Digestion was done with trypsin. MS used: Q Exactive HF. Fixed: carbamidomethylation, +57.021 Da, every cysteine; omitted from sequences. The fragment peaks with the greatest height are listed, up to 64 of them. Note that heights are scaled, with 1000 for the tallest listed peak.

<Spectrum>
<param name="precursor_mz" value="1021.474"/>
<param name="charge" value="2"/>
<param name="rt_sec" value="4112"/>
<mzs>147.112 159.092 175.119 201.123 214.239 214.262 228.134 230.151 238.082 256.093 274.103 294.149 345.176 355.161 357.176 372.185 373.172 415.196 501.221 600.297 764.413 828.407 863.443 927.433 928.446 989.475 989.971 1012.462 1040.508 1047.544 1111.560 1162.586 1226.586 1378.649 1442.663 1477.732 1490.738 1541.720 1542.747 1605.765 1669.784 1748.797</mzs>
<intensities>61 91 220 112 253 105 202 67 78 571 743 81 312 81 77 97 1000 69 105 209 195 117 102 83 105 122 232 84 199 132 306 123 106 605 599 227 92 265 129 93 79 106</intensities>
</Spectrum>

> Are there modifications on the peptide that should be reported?
Modified: yes (acetylation on the N-terminus and oxidation on M17).

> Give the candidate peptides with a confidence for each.
(+42.01)-SSGVQVSEDAINTFRDM(+15.99)K
Probability: 99%
Also possible: none

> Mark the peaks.
| m/z | ion |
|---|---|
| 373.17 | b4 |
| 274.10 | b3 |
| 1378.65 | y12-CH4SO |
| 1442.66 | y12 |
| 256.09 | b3-H2O |
| 345.18 | a4 |
| 1111.56 | y9 |
| 1541.72 | y13 |
| 989.97 | p-CH4SO^2+ isotope |
| 1477.73 | y13-CH4SO |
| 600.30 | b6 |
| 228.13 | int. VQ |
| 1040.51 | y8 |
| 1162.59 | y10-CH4SO |
| 989.48 | p-CH4SO^2+ |
| 1748.80 | b16 |
| 1226.59 | y10 |
| 501.22 | b5 |
| 372.19 | int. SGVQ |
| 1012.46 | p-H2O^2+ |
| 927.43 | y7 |
| 294.15 | y2 |
| 355.16 | b4-H2O |
| 1669.78 | y14 |
| 230.15 | y2-CH4SO |
| 147.11 | y1 |

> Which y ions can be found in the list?
y1, y2, y7, y8, y9, y10, y12, y13 and y14.

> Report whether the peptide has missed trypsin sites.
1, located after R15.

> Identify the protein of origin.
ADF-H domain-containing protein (DPMN_051335, A0A9D4CIT1), residues 2 to 19.

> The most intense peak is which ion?
It is b4 at m/z 373.172: the first 4 residues (SSGV), charge 1+.